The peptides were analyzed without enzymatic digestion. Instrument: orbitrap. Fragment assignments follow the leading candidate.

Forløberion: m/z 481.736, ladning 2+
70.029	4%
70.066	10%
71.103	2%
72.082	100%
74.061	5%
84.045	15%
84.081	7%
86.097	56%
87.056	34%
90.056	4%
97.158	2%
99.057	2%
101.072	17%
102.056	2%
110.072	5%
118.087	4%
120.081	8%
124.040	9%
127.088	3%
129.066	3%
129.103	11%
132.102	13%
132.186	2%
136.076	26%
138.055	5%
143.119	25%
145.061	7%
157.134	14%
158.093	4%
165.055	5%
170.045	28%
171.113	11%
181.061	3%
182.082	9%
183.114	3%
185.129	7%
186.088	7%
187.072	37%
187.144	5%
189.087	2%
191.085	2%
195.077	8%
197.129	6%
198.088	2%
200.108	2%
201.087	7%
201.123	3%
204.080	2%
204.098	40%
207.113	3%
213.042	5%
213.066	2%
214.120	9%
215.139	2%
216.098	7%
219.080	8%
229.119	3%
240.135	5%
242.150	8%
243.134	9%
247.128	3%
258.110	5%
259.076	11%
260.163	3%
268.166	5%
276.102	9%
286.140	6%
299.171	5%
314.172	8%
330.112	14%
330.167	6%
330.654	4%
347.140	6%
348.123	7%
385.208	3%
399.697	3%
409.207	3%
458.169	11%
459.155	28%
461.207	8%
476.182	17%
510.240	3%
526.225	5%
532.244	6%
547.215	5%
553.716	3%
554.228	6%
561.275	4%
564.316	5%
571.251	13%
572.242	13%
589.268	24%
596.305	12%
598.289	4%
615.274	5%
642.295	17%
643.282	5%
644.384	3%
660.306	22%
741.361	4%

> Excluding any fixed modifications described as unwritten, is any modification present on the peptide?
Yep: oxidation on M2.

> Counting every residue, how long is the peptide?
9 residues in total.

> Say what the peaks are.
y1+ 90.056
y2+ 204.098
b2+ 276.102
b3+ 347.140
b4+ 476.182
b5+ 589.268
b6+ 660.306
y2-H2O+ 186.088
y2-NH3+ 187.072
y3-NH3+ 286.140
b2-NH3+ 259.076
b3-NH3+ 330.112
b4-H2O+ 458.169
b4-NH3+ 459.155
b5-H2O+ 571.251
b5-NH3+ 572.242
b6-CH4SO+ 596.305
b6-H2O+ 642.295
b6-NH3+ 643.282
b7-H2O+ 741.361
a1+ 101.072
a5+ 561.275
int AV-CO 143.119
int IA-CO 157.134
int AV 171.113
int IA 185.129
int M(ox)A-CO 191.085
int AE 201.087
int VN 214.120
int EI-CO 215.139
int M(ox)A 219.080
int EI 243.134
int AEI 314.172
int M(ox)AE 348.123
int AEIA 385.208
int M(ox)AEI 461.207
immonium V 72.082
immonium E-H2O 84.045
immonium L/I 86.097
immonium N 87.056
immonium E 102.056

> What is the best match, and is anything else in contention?
QM(ox)AEIAVNA [99%]

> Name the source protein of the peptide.
T-complex protein 1 subunit epsilon (CCT5, P48643), residues 184 to 192.